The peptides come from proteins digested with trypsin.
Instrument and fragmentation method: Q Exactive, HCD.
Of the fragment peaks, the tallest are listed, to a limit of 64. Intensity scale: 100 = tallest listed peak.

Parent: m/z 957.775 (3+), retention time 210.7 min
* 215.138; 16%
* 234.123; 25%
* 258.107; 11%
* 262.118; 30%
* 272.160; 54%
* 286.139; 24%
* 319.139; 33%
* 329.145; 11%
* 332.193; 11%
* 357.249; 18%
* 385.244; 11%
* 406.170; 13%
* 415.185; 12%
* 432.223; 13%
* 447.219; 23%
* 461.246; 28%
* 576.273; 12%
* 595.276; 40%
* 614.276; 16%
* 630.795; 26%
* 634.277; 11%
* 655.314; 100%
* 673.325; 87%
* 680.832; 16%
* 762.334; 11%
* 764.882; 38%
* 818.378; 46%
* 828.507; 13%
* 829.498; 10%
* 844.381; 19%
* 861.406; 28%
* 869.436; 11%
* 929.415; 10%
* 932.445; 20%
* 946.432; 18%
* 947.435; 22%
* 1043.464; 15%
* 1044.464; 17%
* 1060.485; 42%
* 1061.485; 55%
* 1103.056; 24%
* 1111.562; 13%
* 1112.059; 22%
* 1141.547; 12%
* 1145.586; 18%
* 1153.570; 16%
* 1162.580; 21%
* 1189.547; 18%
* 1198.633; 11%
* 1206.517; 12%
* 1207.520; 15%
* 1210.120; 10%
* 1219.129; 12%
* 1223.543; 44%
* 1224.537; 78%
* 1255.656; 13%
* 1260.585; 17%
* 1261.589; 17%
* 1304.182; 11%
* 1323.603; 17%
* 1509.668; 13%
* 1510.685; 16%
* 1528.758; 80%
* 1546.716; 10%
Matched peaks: no ion series assigned
Peptide call: no confident match
Measured neutral mass: 2870.303 Da